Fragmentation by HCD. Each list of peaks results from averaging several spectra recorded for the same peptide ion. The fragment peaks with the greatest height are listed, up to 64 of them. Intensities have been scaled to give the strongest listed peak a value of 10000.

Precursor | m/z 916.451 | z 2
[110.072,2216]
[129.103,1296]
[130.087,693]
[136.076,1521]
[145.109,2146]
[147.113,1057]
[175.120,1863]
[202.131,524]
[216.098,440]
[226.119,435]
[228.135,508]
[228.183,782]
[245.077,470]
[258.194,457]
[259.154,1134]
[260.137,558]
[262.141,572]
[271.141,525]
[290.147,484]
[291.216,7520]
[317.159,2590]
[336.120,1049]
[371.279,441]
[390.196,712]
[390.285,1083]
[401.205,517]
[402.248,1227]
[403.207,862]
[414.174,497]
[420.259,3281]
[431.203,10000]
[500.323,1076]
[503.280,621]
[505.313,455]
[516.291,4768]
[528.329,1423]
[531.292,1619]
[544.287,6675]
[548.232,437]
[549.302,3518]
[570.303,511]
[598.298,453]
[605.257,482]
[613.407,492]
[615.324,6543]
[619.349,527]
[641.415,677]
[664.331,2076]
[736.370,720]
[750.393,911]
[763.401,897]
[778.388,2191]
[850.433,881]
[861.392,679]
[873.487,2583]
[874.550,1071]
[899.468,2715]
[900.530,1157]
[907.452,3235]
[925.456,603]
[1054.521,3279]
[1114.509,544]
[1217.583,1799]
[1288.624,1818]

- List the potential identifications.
  (itraq4)-GDNIAYFGSVDEEK(itraq4), confident

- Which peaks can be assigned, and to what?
  291.216 y1
420.259 y2
549.302 y3
664.331 y4
763.401 y5
850.433 y6
907.452 y7
1054.521 y8
1217.583 y9
1288.624 y10
202.131 b1
317.159 b2
431.203 b3
544.287 b4
615.324 b5
778.388 b6
925.456 b7
402.248 y2-H2O
531.292 y3-H2O
414.174 b3-NH3
598.298 b5-NH3
403.207 a3
516.291 a4
750.393 a6
228.135 int. NI
245.077 int. DE
136.076 immonium Y
145.109 whole tag

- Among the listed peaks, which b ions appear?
  b1, b2, b3, b4, b5, b6 and b7.

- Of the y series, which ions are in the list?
  y1, y2, y3, y4, y5, y6, y7, y8, y9 and y10.